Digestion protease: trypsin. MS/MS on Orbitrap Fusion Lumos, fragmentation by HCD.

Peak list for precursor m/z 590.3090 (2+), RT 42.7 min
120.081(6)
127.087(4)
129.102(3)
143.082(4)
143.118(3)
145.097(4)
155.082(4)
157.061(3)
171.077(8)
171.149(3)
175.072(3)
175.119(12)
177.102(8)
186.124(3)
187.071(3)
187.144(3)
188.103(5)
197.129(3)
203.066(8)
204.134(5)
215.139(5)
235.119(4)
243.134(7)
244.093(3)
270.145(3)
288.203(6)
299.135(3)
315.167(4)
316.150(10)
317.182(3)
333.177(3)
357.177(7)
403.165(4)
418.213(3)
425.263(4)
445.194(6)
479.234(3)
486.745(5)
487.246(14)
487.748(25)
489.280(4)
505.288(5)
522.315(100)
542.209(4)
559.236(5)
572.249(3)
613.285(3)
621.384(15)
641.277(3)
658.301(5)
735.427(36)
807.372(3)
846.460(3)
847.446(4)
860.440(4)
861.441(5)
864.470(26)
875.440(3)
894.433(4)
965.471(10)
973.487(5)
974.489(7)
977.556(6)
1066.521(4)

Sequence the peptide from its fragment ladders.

A precursor at m/z 590.3090 with charge 2+ means a neutral mass of 1178.603 Da.

For the y series, read from the C-terminus and start from water plus a proton (19.018):
y1 175.119: +156.101 = R
y2 288.203: +113.084 = L/I
y3 425.263: +137.060 = H
y4 522.315: +97.052 = P
y5 621.384: +99.069 = V
y6 735.427: +114.043 = N
y7 864.470: +129.043 = E
y8 977.556: +113.086 = L/I
Mass difference, last y ion to MH+: 202.05 = maybe D + S; order not shown

b series, read from the N-terminus, beginning at a proton (1.007):
b2 203.066: +202.059 = maybe A + M, or D + S; order not shown
b3 316.150: +113.084 = L/I
b4 445.194: +129.044 = E
b5 559.236: +114.042 = N
b6 658.301: +99.065 = V

These singly charged ions give only part of the sequence: <202.059>LENVPHLR. L = Leu or Ile.

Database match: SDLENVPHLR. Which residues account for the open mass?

SD accounts for the 202.059 gap (calc. 202.059).
Peptide mass: 1178.604 Da (calculated).

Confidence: 99%
Labelled peaks: 175.072 is a2+ | 175.119 is y1+ | 197.129 is int VP | 203.066 is b2+ | 215.139 is int LE-CO | 235.119 is int PH | 243.134 is int LE | 244.093 is int EN | 288.203 is y2+ | 316.150 is b3+ | 357.177 is int LEN | 425.263 is y3+ | 445.194 is b4+ | 489.280 is y8++ | 505.288 is y4-NH3+ | 522.315 is y4+ | 542.209 is b5-NH3+ | 559.236 is b5+ | 621.384 is y5+ | 641.277 is b6-NH3+ | 658.301 is b6+ | 735.427 is y6+ | 846.460 is y7-H2O+ | 847.446 is y7-NH3+ | 864.470 is y7+ | 977.556 is y8+